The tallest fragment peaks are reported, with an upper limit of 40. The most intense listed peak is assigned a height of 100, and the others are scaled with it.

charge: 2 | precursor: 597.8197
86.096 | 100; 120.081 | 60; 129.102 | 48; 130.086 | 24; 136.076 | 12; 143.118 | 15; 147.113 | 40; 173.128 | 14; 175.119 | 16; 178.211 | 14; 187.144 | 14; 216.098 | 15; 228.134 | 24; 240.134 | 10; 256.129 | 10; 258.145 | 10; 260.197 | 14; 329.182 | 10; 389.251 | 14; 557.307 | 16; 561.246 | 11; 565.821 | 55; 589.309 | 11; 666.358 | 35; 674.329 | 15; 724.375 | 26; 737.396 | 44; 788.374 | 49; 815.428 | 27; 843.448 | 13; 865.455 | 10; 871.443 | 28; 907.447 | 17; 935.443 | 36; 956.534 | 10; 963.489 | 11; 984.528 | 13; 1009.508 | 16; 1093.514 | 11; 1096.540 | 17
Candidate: no confident match
Precursor neutral mass: 1193.625 Da

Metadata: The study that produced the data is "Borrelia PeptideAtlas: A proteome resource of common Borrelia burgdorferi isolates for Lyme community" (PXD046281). The sample was sourced from Borreliella burgdorferi. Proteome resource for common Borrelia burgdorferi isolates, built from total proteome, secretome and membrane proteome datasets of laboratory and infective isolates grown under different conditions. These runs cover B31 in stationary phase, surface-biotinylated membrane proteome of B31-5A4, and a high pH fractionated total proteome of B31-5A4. The sample: run type: fraction series; strain: B31-5A4; extract: total proteome, high pH reversed-phase fractionation; fraction: fraction 11.